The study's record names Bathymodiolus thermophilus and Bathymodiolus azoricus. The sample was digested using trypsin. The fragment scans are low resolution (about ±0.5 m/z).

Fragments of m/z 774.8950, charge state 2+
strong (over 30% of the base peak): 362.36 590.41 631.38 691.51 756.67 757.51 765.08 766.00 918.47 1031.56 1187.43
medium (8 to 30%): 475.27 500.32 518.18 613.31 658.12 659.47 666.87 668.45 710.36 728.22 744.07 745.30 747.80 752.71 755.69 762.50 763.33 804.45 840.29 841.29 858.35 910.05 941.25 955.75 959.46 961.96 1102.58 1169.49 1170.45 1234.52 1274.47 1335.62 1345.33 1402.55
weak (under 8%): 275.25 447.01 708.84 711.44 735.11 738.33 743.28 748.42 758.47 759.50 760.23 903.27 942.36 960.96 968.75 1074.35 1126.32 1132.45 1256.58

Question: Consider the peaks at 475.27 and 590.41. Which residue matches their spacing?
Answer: Gap of 115.14 observed, consistent with residue mass 115.03 for aspartate (D).

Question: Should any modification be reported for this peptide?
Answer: No, none.

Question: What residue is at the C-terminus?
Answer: K (lysine).

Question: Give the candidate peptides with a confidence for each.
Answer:
* TDTEAINLTDISAGK, probability 99%

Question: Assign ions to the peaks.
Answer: 918.47 y9, 766.00 parent-H2O²⁺, 691.51 y7, 1031.56 y10, 1187.43 b11, 631.38 b6, 362.36 y4, 590.41 y6, 804.45 y8, 858.35 b8, 745.30 b7, 666.87 y13²⁺, 1102.58 y11, 1169.49 b11-H2O, 613.31 b6-H2O, 500.32 b5-H2O, 518.18 b5, 1274.47 b12, 1170.45 b11-H2O iso1, 841.29 b8-NH3, 728.22 b7-NH3, 475.27 y5, 1402.55 b14, 959.46 b9, 1074.35 b10, 1256.58 b12-H2O, 275.25 y3, 447.01 b4

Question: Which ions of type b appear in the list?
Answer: b4, b5, b6, b7, b8, b9, b10, b11, b12 and b14.

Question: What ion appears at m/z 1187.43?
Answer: m/z 1187.43 is b11: the first 11 residues (TDTEAINLTDI), charge 1+.